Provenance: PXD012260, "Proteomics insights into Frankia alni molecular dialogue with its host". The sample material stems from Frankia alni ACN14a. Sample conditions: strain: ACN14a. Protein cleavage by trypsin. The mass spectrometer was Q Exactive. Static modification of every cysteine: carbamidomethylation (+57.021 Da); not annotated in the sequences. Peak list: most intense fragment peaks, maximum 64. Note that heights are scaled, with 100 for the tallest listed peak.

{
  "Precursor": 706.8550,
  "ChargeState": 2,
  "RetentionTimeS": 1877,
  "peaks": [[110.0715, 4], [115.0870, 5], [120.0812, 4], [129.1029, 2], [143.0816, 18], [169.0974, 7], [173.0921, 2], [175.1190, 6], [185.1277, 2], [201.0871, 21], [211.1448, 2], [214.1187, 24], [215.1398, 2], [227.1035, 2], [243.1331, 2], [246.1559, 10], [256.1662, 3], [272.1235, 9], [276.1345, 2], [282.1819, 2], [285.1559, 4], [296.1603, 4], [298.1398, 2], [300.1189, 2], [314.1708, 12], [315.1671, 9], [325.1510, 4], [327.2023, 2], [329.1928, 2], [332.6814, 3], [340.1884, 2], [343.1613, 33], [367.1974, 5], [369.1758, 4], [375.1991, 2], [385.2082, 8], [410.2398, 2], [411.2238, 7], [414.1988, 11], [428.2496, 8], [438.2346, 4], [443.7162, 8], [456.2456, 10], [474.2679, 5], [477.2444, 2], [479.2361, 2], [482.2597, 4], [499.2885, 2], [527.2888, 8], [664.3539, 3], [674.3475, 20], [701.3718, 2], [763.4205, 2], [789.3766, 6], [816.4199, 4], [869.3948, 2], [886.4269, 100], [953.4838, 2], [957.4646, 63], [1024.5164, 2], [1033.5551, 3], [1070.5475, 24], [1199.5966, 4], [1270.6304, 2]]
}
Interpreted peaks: 175.1190: y1, 246.1559: y2, 375.1991: y3, 474.2679: y4, 674.3475: y6, 789.3766: y7, 886.4269: y8, 443.7162: y8++, 957.4646: y9, 479.2361: y9++, 1070.5475: y10, 1199.5966: y11, 1270.6304: y12, 143.0816: b2, 214.1187: b3, 343.1613: b4, 456.2456: b5, 869.3948: y8-NH3, 325.1510: b4-H2O, 438.2346: b5-H2O, 115.0870: a2, 315.1671: a4, 428.2496: a5, 169.0974: internal AP, 173.0921: internal AE-CO, 185.1277: internal IA, 201.0871: internal AE, 215.1398: internal EI-CO, 243.1331: internal EI, 272.1235: internal AAE, 282.1819: internal IAP, 296.1603: internal AEI-H2O, 314.1708: internal AEI, 385.2082: internal AAEI, 411.2238: internal EIAP
Proposed peptides:
- AAAEIAPDAEVEAR (high)
Mods: none
Precursor error: +0.8 ppm
Share of listed intensity explained: 83%
Source protein: Bifunctional protein (Ribonuclease H/phosphoglycerate mutase) (FRAAL2221, Q0RNL6)
Position in protein: 79-92
Organism: Frankia alni
Residues the ladder does not order: A9-E10